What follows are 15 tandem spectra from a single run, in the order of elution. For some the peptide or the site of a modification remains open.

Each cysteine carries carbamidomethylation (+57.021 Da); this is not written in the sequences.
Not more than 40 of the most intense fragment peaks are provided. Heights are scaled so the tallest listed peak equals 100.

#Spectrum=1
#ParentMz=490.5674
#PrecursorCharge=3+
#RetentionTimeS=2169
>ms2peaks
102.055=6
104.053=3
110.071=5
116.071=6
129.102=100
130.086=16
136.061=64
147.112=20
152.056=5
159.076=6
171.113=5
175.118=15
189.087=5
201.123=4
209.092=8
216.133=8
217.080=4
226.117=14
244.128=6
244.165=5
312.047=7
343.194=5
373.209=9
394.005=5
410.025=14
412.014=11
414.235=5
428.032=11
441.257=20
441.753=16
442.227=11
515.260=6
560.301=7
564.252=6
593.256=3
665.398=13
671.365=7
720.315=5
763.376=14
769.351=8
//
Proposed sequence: DKVSDGVTKS[Phospho]PEK
Estimated confidence: probable
Ion assignments: y1-H2O at 129.10, y1 at 147.11, y1-NH3 at 130.09, b2-H2O at 226.12, y4-H3PO4 at 442.23, y3 at 373.21, y6 at 769.35, a2 at 216.13, y6-H3PO4 at 671.37, Imm-E at 102.06, b2 at 244.13, y10-H3PO4++ at 515.26, y10++ at 564.25, b3 at 343.19, y8-H3PO4++ at 414.24

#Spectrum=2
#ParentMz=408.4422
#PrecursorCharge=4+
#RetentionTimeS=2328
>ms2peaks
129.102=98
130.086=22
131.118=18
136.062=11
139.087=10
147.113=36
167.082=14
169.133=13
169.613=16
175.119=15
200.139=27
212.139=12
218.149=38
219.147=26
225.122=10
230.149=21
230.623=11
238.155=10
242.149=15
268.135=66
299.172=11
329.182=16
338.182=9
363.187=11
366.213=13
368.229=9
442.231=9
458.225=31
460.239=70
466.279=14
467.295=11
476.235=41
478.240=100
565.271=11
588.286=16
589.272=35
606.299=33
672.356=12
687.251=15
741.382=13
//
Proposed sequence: AKS[Phospho]PVTKS[Phospho]PVEEAK
Estimated confidence: likely
Could also be: AKS[Phospho]PVT[Phospho]KSPVEEAK - unlikely; AKSPVT[Phospho]KS[Phospho]PVEEAK - unlikely
The doubt is over which residue is modified.
Ion assignments under the best match: y1-H2O at 129.10, y4 at 476.24, y2 at 218.15, y1 at 147.11, y4-H2O at 458.23, b2 at 200.14, y1-NH3 at 130.09, y3-H2O at 329.18, b4-H3PO4 at 366.21, y7-H3PO4 at 741.38, y6 at 672.36

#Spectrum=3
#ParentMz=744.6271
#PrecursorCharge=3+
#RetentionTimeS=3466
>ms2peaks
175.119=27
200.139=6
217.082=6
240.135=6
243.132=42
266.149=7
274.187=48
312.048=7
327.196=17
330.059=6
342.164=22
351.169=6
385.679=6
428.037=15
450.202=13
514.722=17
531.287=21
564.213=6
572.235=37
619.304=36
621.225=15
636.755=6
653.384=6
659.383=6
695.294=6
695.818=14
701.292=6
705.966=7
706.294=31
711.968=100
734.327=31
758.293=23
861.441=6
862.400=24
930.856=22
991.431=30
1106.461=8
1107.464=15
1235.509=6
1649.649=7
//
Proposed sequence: RRGDSES[Phospho]EEDEQDSEEVR
Estimated confidence: likely
Could also be: RRGDS[Phospho]ESEEDEQDSEEVR - unlikely
The doubt is over which residue is modified.
Ion assignments under the best match: parent-H3PO4+++ at 711.97, y2 at 274.19, b4++ at 243.13, b10-H3PO4++ at 572.24, y5 at 619.30, y6 at 734.33, y8 at 991.43, y1 at 175.12, y7 at 862.40, b13-H3PO4++ at 758.29, b16-H3PO4++ at 930.86, b6-H2O++ at 342.16, b9-H3PO4++ at 514.72, b10++ at 621.23, b8-H3PO4++ at 450.20, y9 at 1106.46, y14-H3PO4 at 1649.65, b11-H3PO4++ at 636.76, b6++ at 351.17, b7-H3PO4++ at 385.68, SE internal at 217.08, y10 at 1235.51

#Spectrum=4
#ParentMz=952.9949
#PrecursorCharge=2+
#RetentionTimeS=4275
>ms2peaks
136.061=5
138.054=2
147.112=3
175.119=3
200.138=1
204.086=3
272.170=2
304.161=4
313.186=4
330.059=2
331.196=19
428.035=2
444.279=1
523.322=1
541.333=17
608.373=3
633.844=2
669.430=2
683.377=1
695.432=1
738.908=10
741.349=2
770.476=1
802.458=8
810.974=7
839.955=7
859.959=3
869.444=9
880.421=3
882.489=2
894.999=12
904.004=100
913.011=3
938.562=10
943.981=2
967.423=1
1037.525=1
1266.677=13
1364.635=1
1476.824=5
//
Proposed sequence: ADSRES[Phospho]LKPATKPLPSK
Estimated confidence: possible
Could also be: ADS[Phospho]RESLKPATKPLPSK - possible
The doubt is over which residue is modified.
Ion assignments under the best match: parent-H3PO4++ at 904.00, y3 at 331.20, y5 at 541.33, b12-H3PO4 at 1266.68, y9 at 938.56, b14-H3PO4++ at 738.91, b8-H3PO4 at 869.44, y15-H3PO4++ at 810.97, b14-H3PO4 at 1476.82, y3-H2O at 313.19, y15++ at 859.96, PATKPL internal at 608.37, y1 at 147.11, parent-H2O++ at 943.98, b7-H3PO4 at 741.35, y6 at 669.43, b12-H3PO4++ at 633.84, b10-H3PO4 at 1037.53, y7 at 770.48, y4 at 444.28, y5-H2O at 523.32, b8 at 967.42

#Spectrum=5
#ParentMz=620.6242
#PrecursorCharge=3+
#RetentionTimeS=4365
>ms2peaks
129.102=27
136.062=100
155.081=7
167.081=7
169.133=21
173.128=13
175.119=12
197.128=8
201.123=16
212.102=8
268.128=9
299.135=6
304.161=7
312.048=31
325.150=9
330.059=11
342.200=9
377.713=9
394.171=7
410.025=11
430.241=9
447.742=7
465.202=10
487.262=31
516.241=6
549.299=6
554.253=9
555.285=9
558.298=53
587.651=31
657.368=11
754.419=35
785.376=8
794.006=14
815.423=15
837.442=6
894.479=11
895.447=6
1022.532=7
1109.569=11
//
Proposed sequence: [Acetyl]-AGPGSAAVSGAGT[Phospho]PVAGPTGR
Estimated confidence: confident
Ion assignments: y6 at 558.30, y8 at 754.42, y5 at 487.26, PV-CO internal at 169.13, y1 at 175.12, y13-H3PO4 at 1109.57, y7 at 657.37, y10-H3PO4 at 894.48, y8++ at 377.71, b7 at 554.25, b4 at 325.15, y4 at 430.24, b3 at 268.13, y13-H3PO4++ at 555.29, GPG internal at 212.10, PV internal at 197.13, b5-H2O at 394.17, GP internal at 155.08, y12-H3PO4 at 1022.53, y10-H3PO4++ at 447.74, GPGS internal at 299.14

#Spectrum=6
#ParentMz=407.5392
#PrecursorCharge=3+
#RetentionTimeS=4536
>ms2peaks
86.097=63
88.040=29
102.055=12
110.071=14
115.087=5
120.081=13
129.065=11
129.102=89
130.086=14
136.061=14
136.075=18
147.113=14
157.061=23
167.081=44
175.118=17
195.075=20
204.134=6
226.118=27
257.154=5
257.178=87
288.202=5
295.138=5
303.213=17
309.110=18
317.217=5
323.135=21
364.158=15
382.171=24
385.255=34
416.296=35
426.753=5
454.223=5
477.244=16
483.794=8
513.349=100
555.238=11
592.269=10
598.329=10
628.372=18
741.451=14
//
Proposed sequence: SS[Phospho]PQLDPLRK
Estimated confidence: likely
Could also be: S[Phospho]SPQLDPLRK - unlikely
The doubt is over which residue is modified.
Ion assignments under the best match: y4 at 513.35, y1-H2O at 129.10, y4++ at 257.18, Imm-L/I at 86.10, y3 at 416.30, Imm-D at 88.04, PQ internal at 226.12, b4-H3PO4 at 382.17, b2-H3PO4 at 157.06, y5 at 628.37, y2 at 303.21, y1 at 147.11, y6 at 741.45, y1-NH3 at 130.09, y8++ at 483.79, y7-NH3++ at 426.75

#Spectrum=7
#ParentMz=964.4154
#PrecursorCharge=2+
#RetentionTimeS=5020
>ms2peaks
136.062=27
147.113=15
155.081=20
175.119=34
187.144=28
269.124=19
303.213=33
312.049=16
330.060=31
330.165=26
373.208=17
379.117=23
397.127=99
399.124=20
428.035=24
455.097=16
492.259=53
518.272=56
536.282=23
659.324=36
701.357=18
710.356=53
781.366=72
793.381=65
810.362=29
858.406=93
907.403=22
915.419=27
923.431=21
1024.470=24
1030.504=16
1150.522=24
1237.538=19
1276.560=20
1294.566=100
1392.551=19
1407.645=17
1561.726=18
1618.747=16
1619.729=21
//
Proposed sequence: GGPGPGLGSGS[Phospho]TSGTADSVMR
Estimated confidence: likely
Could also be: GGPGPGLGS[Phospho]GSTSGTADSVMR - unlikely
The doubt is over which residue is modified.
Ion assignments under the best match: y14-H3PO4 at 1294.57, y19-H3PO4++ at 858.41, y17-H3PO4++ at 781.37, b7-H2O at 518.27, y4 at 492.26, y1 at 175.12, parent-H3PO4++ at 915.42, y10 at 1024.47, y12-H3PO4 at 1150.52, b7 at 536.28, y9 at 923.43, GP internal at 155.08, y13-H3PO4 at 1237.54, b4 at 269.12, y14 at 1392.55, y17-H3PO4 at 1561.73, y15-H3PO4 at 1407.65, y18-H3PO4 at 1618.75

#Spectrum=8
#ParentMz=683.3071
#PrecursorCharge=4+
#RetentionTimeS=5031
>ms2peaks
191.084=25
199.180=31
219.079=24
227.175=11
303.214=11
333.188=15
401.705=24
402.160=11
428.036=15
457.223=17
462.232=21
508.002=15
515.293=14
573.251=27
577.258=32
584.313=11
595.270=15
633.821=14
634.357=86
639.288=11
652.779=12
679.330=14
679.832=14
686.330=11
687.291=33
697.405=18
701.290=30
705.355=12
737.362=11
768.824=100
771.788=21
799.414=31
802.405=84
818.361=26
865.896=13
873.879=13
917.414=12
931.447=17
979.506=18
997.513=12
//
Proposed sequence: LLKEGEEPTVYS[Phospho]DEEEPKDESAR
Estimated confidence: confident
Ion assignments: y13-H3PO4++ at 768.82, y7 at 802.41, y12-H3PO4++ at 687.29, y5 at 577.26, b7 at 799.41, a2 at 199.18, y14-H3PO4++ at 818.36, y7++ at 401.71, y4 at 462.23, b9-H2O at 979.51, y8 at 931.45, y8-H2O++ at 457.22, y10++ at 595.27, y3 at 333.19, y6 at 705.36, y11++ at 652.78, b9 at 997.51, y16-H3PO4++ at 917.41, b2 at 227.18

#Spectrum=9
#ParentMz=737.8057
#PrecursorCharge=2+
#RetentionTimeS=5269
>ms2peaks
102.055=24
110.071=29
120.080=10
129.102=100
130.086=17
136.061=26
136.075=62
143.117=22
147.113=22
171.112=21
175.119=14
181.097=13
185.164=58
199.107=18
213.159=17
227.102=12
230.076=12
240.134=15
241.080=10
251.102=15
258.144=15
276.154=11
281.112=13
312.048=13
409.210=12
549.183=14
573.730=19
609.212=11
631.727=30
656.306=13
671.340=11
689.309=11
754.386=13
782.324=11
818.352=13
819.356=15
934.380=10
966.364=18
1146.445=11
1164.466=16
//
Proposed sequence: VLPTS[Phospho]DDEEKDF
Estimated confidence: likely
Could also be: VLPT[Phospho]SDDEEKDF - unlikely
The doubt is over which residue is modified.
Ion assignments under the best match: a2 at 185.16, y10++ at 631.73, Imm-E at 102.06, y8-H3PO4 at 966.36, b2 at 213.16, y10-H3PO4 at 1164.47, y2 at 281.11, y3 at 409.21, y6 at 782.32, Imm-F at 120.08

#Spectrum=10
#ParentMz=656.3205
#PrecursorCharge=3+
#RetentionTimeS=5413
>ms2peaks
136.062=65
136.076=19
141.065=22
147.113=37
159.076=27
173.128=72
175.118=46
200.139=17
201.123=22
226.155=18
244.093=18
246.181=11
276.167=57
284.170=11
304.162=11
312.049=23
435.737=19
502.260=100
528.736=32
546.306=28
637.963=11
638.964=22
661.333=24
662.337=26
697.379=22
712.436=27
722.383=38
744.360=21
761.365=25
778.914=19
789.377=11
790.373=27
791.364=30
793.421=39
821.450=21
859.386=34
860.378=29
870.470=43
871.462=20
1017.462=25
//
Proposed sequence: KTS[Phospho]LVIVESADNQPETR
Estimated confidence: possible
Could also be: KT[Phospho]SLVIVESADNQPETR - possible
The doubt is over which residue is modified.
Ion assignments under the best match: y4 at 502.26, y2 at 276.17, y1 at 175.12, b6 at 722.38, y7 at 859.39, y9 at 1017.46, b7 at 821.45, y6 at 744.36

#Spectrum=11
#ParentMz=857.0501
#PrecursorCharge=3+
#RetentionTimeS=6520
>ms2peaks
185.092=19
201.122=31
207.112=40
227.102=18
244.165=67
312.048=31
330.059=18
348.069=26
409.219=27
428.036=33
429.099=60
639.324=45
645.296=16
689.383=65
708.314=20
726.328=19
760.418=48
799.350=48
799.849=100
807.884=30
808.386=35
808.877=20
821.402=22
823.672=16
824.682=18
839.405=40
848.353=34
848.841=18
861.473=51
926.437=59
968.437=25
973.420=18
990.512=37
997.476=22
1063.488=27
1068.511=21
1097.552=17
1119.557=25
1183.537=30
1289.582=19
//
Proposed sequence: SFSKEELM[Oxidation]SS[Phospho]DLEETAGSTSLPK
Estimated confidence: possible
Could also be: SFSKEELM[Oxidation]S[Phospho]SDLEETAGSTSLPK - possible
The doubt is over which residue is modified.
Ion assignments under the best match: y2 at 244.17, y7 at 689.38, y9 at 861.47, y8 at 760.42, a2 at 207.11, y10 at 990.51, y11 at 1119.56, b8 at 968.44, b7 at 821.40, b6 at 708.31

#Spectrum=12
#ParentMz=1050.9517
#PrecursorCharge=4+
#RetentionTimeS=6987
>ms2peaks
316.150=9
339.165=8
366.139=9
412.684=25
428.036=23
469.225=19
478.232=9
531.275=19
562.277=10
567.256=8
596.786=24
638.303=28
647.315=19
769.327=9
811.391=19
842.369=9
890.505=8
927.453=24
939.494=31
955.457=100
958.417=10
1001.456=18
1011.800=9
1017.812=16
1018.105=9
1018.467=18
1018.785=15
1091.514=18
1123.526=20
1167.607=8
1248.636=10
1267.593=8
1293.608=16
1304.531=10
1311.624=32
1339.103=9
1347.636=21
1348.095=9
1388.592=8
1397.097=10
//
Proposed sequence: no confident match

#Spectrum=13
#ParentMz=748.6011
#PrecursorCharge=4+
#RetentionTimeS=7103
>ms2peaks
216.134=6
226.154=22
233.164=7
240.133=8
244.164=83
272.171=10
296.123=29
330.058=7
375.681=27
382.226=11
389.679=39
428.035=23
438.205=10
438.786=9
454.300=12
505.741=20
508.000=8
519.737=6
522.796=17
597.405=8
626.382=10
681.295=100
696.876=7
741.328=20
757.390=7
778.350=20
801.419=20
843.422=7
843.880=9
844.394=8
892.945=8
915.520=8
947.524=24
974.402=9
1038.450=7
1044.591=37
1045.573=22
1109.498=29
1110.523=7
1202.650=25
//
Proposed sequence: YREYS[Phospho]PPYAPSHQQYPPSHATPLPK
Estimated confidence: confident
Ion assignments: b5-H3PO4 at 681.30, y2 at 244.16, b6-H3PO4++ at 389.68, y10 at 1044.59, b9-H3PO4 at 1109.50, y9 at 947.52, y2-H2O at 226.15, b6-H3PO4 at 778.35, PSHQQY internal at 741.33, y10++ at 522.80, y4 at 454.30, y7++ at 382.23, b7-H3PO4++ at 438.21, y6 at 626.38, b15++ at 974.40, b14-H3PO4++ at 843.88, y16++ at 892.95, b8-H3PO4 at 1038.45, b8-H3PO4++ at 519.74

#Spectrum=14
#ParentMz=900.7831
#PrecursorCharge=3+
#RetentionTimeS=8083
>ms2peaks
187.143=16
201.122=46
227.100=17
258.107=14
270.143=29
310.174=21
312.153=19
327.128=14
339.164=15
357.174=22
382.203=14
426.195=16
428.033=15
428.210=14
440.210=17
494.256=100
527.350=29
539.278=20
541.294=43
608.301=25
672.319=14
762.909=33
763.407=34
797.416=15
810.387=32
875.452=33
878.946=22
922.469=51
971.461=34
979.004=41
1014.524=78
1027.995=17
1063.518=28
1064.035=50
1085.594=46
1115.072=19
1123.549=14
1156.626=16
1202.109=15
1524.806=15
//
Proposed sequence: LSSSTVAISYS[Phospho]PDRAPLGPLNPSYK
Estimated confidence: confident
Ion assignments: y4 at 494.26, y19-H3PO4++ at 1014.52, y17-H3PO4++ at 922.47, b2 at 201.12, y10 at 1085.59, y18-H3PO4++ at 979.00, y14++ M+1 at 763.41, y17++ at 971.46, y8 at 875.45, y14++ at 762.91, b3-H2O at 270.14, y19++ at 1063.52, y5 at 608.30, y16-H3PO4++ at 878.95, b4-H2O at 357.17, y2 at 310.17, y18++ at 1028.00, y11 at 1156.63, y14 at 1524.81, y15-H3PO4++ at 797.42

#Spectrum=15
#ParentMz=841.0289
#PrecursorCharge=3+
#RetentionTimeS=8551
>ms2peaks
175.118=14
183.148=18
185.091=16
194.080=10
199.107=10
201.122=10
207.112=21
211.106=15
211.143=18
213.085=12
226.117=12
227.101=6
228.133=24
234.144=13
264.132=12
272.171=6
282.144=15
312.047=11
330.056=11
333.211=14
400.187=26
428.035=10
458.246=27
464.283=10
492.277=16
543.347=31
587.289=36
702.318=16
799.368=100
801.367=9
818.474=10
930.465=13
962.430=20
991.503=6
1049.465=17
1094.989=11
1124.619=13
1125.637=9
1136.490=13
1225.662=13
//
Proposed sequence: SFS[Phospho]VERELQDNSSYPDEPWR
Estimated confidence: probable
Could also be: S[Phospho]FSVERELQDNSSYPDEPWR - unlikely
The doubt is over which residue is modified.
Ion assignments under the best match: y6 at 799.37, y4 at 587.29, y3 at 458.25, y6++ at 400.19, a2 at 207.11, y7 at 962.43, y8 at 1049.47, y5 at 702.32, PD-CO internal at 185.09, y1 at 175.12, y9 at 1136.49, b8-H3PO4 at 930.47, PD internal at 213.09, y18-H3PO4++ at 1094.99, EP-CO internal at 199.11, EP internal at 227.10

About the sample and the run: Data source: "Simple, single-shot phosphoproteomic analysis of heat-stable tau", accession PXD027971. Organisms in this study: Macaca mulatta and Rattus norvegicus. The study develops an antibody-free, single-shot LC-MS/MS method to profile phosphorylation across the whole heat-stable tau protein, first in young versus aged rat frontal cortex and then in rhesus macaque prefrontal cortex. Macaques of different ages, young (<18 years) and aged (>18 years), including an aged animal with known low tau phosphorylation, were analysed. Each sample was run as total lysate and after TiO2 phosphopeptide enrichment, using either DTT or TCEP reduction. Experimental condition: material: dorsolateral prefrontal cortex; time: 28.6 years of age; age group: aged; extract: heat-stable fraction, TiO2 phosphopeptide enrichment. The proteins were cleaved with trypsin. These spectra were measured on Q Exactive.